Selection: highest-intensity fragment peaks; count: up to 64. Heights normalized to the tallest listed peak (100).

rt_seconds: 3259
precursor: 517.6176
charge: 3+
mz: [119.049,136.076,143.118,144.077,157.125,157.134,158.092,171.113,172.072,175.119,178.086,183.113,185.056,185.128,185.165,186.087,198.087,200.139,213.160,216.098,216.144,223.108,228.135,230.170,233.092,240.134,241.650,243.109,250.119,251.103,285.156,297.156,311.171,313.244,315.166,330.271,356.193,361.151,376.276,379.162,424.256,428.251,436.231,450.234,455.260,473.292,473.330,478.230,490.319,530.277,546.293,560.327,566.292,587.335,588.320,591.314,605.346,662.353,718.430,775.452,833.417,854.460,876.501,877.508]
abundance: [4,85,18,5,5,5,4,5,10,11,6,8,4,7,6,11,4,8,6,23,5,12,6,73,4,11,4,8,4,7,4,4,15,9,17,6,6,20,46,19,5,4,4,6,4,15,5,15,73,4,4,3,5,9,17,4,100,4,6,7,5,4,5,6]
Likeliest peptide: YSQVLANGLDNK[+229.1629]
Probability correct: 99%
PTMs: a TMT 6/10/11-plex tag on K12; Monoisotopic mass: 1549.8303 Da; Bonds covered: 10 of 11; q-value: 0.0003; Taxon: Homo sapiens; Neutral mass: 1549.831 Da; Order taken from the database: Y1-S2
Annotation: 376.276 y1, 490.319 y2, 605.346 y3, 718.430 y4, 775.452 y5, 251.103 b2, 379.162 b3, 478.230 b4, 591.314 b5, 662.353 b6, 833.417 b8, 473.292 y2-NH3, 587.335 y3-H2O, 588.320 y3-NH3, 233.092 b2-H2O, 361.151 b3-H2O, 223.108 a2, 450.234 a4, 143.118 int. GL-CO, 144.077 int. NG-CO, 157.134 int. LA-CO, 158.092 int. AN-CO, 171.113 int. GL, 172.072 int. NG, 185.128 int. LA, 185.165 int. VL-CO, 186.087 int. AN, 198.087 int. SQ-H2O, 200.139 int. QV-CO, 213.160 int. VL, 216.098 int. SQ, 228.135 int. QV, 243.109 int. ANG, 285.156 int. NGL, 297.156 int. SQV-H2O, 315.166 int. SQV, 356.193 int. LANG, 428.251 int. SQVL, 136.076 imm Y, 230.170 tag ion

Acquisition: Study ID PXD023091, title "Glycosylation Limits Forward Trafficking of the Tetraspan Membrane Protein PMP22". Taxon: Homo sapiens. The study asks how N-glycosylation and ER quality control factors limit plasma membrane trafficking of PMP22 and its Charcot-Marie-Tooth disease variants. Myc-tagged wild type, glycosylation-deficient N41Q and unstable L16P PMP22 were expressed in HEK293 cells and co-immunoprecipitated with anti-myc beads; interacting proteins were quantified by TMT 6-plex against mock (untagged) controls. Recorded for this sample: strain: HEK293; material: cell lysate; treatment: anti-myc co-immunoprecipitation (PMP22 bait); extract: anti-myc immunoprecipitate; method: TMT 6-plex, MudPIT LC-MS/MS. Enzyme: trypsin. Which fragmentation method? HCD.